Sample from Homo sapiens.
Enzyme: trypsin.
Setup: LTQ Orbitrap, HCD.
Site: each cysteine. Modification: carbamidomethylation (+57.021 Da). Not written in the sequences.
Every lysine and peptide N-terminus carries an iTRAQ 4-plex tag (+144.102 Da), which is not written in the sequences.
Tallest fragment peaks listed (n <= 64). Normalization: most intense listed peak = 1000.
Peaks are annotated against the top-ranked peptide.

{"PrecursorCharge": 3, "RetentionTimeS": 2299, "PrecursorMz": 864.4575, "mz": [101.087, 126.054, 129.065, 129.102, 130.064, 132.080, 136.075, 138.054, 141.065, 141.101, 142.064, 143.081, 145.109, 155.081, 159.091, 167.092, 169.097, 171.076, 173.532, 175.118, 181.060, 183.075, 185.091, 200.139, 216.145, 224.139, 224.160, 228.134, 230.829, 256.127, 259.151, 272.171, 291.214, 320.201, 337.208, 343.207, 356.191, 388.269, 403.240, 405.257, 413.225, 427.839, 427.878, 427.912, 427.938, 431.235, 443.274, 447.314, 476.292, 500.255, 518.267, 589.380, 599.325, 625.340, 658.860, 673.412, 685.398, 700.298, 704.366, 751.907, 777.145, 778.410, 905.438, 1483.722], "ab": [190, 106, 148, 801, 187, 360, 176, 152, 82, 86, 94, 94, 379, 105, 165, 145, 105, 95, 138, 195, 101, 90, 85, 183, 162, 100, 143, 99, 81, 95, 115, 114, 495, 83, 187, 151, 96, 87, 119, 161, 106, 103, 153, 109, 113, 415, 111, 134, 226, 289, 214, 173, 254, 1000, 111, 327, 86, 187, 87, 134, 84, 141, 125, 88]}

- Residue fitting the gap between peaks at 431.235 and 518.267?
  The match is serine (S): gap 87.032, residue mass 87.032.

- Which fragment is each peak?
  136.075 is immonium Y, 145.109 is intact tag, 159.091 is immonium W, 175.118 is y1, 216.145 is b1, 272.171 is y2, 343.207 is y3, 403.240 is a3, 413.225 is b3-H2O, 431.235 is b3, 500.255 is b4-H2O, 518.267 is b4, 599.325 is b5-H2O, 625.340 is y6, 658.860 is y10^2, 704.366 is b6, 751.907 is y11^2, 905.438 is b8

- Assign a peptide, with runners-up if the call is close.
  1. ASQSVSSNLAWYQQKPGQAPR, confident, 99%

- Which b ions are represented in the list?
  b1, b3, b4, b6 and b8.

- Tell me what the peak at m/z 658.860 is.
  m/z: 658.860 | Ion: y10^2 | Description: the last 10 residues (YQQKPGQAPR), charge 2+